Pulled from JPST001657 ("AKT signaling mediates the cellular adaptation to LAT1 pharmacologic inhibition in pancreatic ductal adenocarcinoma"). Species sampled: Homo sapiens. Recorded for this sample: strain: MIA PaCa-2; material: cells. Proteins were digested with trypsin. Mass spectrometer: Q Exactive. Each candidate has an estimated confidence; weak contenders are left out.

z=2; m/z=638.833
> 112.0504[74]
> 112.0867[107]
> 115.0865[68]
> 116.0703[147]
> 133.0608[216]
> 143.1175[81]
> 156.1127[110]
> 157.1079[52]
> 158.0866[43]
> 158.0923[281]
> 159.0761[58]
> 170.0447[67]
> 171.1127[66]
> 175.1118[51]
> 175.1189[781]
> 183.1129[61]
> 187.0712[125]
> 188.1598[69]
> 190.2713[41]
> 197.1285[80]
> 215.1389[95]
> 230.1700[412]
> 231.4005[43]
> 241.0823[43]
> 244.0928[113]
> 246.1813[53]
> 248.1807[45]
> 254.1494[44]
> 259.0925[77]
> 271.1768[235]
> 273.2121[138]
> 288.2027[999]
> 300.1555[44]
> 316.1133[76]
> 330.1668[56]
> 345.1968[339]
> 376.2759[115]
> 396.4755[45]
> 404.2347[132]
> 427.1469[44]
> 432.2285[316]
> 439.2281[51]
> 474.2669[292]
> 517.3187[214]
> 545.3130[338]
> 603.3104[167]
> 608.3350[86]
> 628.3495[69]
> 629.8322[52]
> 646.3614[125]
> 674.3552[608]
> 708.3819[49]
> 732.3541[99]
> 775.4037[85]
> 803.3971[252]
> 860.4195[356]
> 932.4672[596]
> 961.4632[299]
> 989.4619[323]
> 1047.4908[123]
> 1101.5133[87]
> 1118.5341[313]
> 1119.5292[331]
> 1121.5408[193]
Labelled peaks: 175.1189: y1 +R, 288.2027: y2 +L, 474.2669: y4 +GE, 603.3104: y5 +E, 732.3541: y6 +E, 932.4672: y8 +SL, 345.1968: b1 +(+229.16)-D, 432.2285: b2 +S, 545.3130: b3 +L, 674.3552: b4 +E, 803.3971: b5 +E, 860.4195: b6 +G, 989.4619: b7 +E, 157.1079: y1-H2O, 158.0923: y1-NH3, 271.1768: y2-NH3, 404.2347: a2, 517.3187: a3, 646.3614: a4, 775.4037: a5, 961.4632: a7, 629.8322: p-H2O++, 159.0761: internal EG-CO, 187.0712: internal EG, 241.0823: internal EE-H2O, 259.0925: internal EE, 300.1555: internal GEL, 316.1133: internal EEG, 330.1668: internal SLE, 112.0867: imm. R-NH3, 230.1700: intact tag
Proposed peptide: (+229.16)-DSLEEGELR
Chance of being right: 0.99
PTMs: a TMT 6/10/11-plex tag on the N-terminus
Explained intensity: 71%
Order not fixed by the main ion series: none